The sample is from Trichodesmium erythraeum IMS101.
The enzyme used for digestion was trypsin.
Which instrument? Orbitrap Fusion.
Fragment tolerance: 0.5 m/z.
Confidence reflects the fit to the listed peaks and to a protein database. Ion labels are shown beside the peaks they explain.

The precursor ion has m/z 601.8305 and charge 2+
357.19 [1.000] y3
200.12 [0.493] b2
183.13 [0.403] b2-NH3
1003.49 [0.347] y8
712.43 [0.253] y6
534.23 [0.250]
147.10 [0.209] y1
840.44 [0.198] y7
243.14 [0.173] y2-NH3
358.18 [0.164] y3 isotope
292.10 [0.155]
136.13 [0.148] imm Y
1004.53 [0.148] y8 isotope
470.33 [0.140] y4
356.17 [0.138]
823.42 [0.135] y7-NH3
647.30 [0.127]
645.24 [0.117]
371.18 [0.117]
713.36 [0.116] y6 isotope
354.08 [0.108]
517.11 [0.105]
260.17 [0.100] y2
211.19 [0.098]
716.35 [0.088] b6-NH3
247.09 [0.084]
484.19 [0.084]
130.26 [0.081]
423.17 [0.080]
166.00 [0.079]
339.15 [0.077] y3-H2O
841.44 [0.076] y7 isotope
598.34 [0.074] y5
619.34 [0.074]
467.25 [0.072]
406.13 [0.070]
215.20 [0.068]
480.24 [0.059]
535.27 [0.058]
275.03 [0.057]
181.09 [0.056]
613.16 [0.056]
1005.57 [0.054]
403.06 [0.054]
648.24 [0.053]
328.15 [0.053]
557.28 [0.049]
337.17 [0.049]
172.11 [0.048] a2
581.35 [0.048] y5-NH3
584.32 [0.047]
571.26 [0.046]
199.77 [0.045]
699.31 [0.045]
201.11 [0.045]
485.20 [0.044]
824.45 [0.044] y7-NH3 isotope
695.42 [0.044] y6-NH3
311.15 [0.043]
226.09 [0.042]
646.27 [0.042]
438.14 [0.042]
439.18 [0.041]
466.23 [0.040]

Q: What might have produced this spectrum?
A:
  AQYQNQIPIK (firm, 99%)